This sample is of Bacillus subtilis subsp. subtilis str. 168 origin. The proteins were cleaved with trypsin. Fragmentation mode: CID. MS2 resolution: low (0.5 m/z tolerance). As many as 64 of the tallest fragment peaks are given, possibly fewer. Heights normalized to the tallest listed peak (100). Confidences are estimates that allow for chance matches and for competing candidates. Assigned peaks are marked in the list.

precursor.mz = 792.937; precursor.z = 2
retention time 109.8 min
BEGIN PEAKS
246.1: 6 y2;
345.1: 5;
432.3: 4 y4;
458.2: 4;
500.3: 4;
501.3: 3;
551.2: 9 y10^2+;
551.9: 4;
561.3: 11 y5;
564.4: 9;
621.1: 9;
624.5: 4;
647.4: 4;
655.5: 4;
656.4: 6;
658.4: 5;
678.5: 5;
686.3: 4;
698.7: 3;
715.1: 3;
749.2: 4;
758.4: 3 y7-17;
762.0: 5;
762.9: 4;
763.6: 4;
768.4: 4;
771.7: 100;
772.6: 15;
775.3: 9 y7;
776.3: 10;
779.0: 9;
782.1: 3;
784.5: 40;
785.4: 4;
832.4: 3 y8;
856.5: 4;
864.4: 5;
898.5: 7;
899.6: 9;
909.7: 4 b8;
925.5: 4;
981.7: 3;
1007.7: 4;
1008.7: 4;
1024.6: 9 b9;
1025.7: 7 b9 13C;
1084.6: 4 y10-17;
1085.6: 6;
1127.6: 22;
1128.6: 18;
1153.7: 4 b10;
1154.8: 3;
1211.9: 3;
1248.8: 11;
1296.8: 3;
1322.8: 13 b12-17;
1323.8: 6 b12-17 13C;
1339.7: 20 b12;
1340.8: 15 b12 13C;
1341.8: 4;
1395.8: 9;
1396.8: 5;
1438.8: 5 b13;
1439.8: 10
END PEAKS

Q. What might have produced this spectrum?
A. [+43.0058]-IIVDRLGVDEADVK (strong)

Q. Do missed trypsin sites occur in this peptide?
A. 1, namely after R5.